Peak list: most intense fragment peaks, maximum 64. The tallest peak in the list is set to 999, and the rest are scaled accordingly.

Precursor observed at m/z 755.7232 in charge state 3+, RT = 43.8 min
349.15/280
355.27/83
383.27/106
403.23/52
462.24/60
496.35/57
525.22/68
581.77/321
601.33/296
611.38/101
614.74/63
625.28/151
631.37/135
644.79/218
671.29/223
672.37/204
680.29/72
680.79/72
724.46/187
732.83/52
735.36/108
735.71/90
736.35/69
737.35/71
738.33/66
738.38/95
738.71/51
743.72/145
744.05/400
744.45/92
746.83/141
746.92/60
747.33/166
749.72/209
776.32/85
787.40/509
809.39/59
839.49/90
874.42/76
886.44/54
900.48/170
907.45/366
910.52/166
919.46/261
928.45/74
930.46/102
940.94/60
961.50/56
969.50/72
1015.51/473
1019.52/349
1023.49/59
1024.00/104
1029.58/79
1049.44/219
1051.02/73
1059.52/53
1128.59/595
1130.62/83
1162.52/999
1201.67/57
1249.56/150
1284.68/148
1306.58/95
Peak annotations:
ion	m/z
y5	631.37
y6 +L	744.45
y9 +GDL	1029.58
y10 +T	1130.62
y11 +A	1201.67
y17^2	919.46
y19^2 +TV	1019.52
p-18^3	749.72
Peptide: QVTVNNGDTIATGDLLIEIEK + a sodium ion in place of a proton (+21.982 Da) (site open)
ID confidence: 40%
Precursor neutral mass: 2264.148 Da

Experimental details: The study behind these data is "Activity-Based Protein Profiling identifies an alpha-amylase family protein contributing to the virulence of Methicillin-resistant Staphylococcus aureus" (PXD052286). The biological source of the sample is Staphylococcus aureus. Experimental condition: strain: USA300 JE2; material: cells; medium: tryptic soy agar with 100 mM MgCl2; time: 24 h growth; extract: streptavidin enrichment of probe-labelled proteins. Enzyme: trypsin. Run on LTQ Orbitrap, fragmented with CID.